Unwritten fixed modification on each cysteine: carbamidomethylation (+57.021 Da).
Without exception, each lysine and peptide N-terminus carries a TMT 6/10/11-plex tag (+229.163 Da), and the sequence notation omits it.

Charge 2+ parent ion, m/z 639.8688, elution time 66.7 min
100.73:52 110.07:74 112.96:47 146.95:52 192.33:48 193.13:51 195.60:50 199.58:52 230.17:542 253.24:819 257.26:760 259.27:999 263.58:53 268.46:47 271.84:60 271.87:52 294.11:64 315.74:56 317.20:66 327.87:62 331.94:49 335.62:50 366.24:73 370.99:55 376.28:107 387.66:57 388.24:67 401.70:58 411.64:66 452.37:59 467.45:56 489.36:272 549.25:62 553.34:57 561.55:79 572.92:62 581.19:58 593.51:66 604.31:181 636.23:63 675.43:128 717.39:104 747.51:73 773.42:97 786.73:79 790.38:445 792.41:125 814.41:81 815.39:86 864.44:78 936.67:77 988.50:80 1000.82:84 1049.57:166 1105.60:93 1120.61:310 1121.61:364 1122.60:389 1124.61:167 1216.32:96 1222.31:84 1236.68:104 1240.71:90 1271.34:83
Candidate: SATDADIK
ID confidence: fairly high
Other possibilities: none found
Precursor error: -0.2 ppm
Organism: Mytilus galloprovincialis
Measured neutral mass: 1277.723 Da
Residues whose order the peaks leave open: T3-D4, A5-D6
Identified fragments:
230.17,tag ion
790.38,b6
489.36,y2
604.31,b4
675.43,y4
376.28,y1
773.42,y5-NH3
388.24,b2
317.20,b1

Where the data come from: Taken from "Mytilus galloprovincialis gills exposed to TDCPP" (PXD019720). Organism of origin: Mytilus galloprovincialis. Recorded for this sample: run type: fraction series; material: gills; mixed conditions: control, solvent control (acetone) and TDCPP 10 µg/L at 7 and 28 days; extract: high pH reversed-phase peptide fraction; fraction: fraction 3. enzyme=trypsin. The mass spectrometer used for acquisition was LTQ Orbitrap Elite.